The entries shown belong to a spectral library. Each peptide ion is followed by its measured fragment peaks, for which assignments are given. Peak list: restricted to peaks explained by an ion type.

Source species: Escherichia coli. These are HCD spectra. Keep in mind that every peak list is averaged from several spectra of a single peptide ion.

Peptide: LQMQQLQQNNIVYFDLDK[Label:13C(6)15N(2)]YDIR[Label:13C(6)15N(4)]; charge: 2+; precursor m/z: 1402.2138
{101.071, 0.172}[immonium Q] {104.053, 0.102}[immonium M] {120.081, 0.074}[immonium F] {136.075, 0.099}[immonium Y] {185.127, 0.316}[y1] {214.154, 0.056}[a2] {225.123, 0.117}[b2-NH3] {228.133, 0.035}[NI internal]
{242.149, 0.595}[b2] {243.108, 0.036}[QN internal] {257.124, 0.143}[QQ internal] {298.210, 1.000}[y2] {342.177, 0.035}[NNI internal] {373.189, 0.107}[b3] {413.237, 0.072}[y3] {480.255, 0.036}[DLDK[Label:13C(6)15N(2)] internal]
{484.220, 0.049}[b4-NH3] {501.247, 0.130}[b4] {576.300, 0.060}[y4] {612.278, 0.086}[b5-NH3] {712.409, 0.404}[y5] {742.391, 0.047}[b6] {827.436, 0.070}[y6] {940.519, 0.212}[y7]
{1055.547, 0.083}[y8] {1202.614, 0.090}[y9] {1365.676, 0.114}[y10] {1464.746, 0.078}[y11]
Match confidence: confident